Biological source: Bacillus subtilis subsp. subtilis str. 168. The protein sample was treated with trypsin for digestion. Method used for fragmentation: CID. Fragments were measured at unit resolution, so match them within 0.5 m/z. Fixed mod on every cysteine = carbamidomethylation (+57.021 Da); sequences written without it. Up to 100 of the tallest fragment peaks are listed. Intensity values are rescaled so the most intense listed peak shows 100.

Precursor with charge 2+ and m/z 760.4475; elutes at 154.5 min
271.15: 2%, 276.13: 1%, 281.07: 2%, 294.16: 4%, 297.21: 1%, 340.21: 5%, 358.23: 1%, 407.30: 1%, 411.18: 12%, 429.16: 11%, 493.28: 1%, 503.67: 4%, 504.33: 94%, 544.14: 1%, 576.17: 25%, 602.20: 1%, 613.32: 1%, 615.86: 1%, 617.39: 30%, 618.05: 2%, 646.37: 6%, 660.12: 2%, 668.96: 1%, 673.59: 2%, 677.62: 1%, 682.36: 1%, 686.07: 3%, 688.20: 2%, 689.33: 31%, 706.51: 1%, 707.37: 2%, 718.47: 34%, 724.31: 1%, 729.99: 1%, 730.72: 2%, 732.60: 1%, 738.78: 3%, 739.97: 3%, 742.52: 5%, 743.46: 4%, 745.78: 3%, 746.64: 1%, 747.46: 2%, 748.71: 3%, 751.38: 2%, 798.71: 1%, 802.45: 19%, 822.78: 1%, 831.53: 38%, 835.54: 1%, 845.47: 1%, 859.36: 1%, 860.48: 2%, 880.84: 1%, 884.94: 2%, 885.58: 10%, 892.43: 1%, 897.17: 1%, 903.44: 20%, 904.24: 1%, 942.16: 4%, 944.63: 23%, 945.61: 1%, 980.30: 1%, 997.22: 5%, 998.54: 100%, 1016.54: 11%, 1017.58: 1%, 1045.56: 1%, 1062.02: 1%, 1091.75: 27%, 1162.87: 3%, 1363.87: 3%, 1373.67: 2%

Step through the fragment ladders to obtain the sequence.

The precursor appears at m/z 760.4475 with charge 2+; its neutral mass is 1518.880 Da.

The y series is read from the C-terminus and starts from water plus a proton (19.018):
y2 294.16: +275.14 = a gap, perhaps C(+57.02) + D, or F + K/Q, or K/Q + M(+15.99)
y4 504.33: +210.17 = a gap, perhaps L/I + P
y5 617.39: +113.06 = L/I
y6 718.47: +101.08 = T
y7 831.53: +113.06 = L/I
y8 944.63: +113.10 = L/I
y9 1091.75: +147.12 = F
y10 1162.87: +71.12 = A
y12 1363.87: +201.00 = a gap, perhaps N + S
Difference between MH+ and the last y ion: 156.02 = a gap, perhaps R, or G + V

b ions in order from the N-terminus, measured from a proton (1.007):
b? 429.16: +428.15 = a gap, left open
b? 576.17: +147.01 = F
b? 689.33: +113.16 = L/I
b? 802.45: +113.12 = L/I
b? 903.44: +100.99 = T
b? 1016.54: +113.10 = L/I
b? 1373.67: +357.13 = a gap, left open
Subtract the last b ion from the whole peptide (MH+, less water): 128.21 = K/Q

The complement of y 294.16 lies 146.94 from b 1373.67: F

Partial sequence: (156.02 Da)(201.00 Da)AFLLTL(210.17 Da)F(K/Q). Any L could be I.

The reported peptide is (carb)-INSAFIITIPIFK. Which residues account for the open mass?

- (carb)-I: calculated 156.090, observed 156.02
- NS: calculated 201.075, observed 201.00
- PI: calculated 210.137, observed 210.17
Whole peptide: calculated 1518.881 Da, measured 1518.880.

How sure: 90%
Marked peaks:
294.16	y2
340.21	b3-H2O
411.18	b4-H2O
429.16	b4
504.33	y4
576.17	b5
617.39	y5
689.33	b6
718.47	y6
802.45	b7
831.53	y7
885.58	b8-H2O
903.44	b8
904.24	b8 M+1
944.63	y8
945.61	y8 M+1
998.54	b9-H2O
1016.54	b9
1017.58	b9 M+1
1091.75	y9
1162.87	y10
1363.87	y12
1373.67	b12